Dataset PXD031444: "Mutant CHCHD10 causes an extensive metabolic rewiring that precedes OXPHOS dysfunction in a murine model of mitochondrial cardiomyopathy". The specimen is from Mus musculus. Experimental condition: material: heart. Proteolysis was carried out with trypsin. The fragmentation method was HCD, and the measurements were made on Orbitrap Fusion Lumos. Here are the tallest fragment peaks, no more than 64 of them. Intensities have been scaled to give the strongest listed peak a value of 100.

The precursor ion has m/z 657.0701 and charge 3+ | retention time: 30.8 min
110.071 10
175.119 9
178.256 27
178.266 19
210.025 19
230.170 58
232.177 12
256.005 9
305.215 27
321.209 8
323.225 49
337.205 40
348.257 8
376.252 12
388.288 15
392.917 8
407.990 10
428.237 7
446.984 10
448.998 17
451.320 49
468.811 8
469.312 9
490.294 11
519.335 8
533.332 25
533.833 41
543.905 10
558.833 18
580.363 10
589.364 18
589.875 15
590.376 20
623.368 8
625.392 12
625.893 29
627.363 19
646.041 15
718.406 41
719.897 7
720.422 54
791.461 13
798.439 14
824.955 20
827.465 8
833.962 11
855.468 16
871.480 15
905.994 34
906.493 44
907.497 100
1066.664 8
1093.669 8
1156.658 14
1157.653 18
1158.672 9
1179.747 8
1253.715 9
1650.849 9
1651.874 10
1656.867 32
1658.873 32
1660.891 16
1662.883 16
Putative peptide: [TMTpro]-K[TMTpro]AQEIAPGDK[TMTpro]
Confidence: highly likely, 90%
Formula: C69[13C]21H152N16[15N]6O25; Theoretical neutral mass: 1968.1826 Da; Mass error: +3.0 ppm; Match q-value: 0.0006; Source protein: Peptidyl-prolyl cis-trans isomerase D (Ppid, Q9CR16); Position in protein: 332-341; Protein's organism: Mus musculus
Fragment matches: {"305.215": "tag ion", "451.320": "y_1", "468.811": "b_3++", "469.312": "b_3++ 13C", "533.332": "b_4++", "589.875": "b_5++", "590.376": "b_5++ 13C", "623.368": "y_3", "625.392": "b_6++", "720.422": "y_4", "791.461": "y_5"}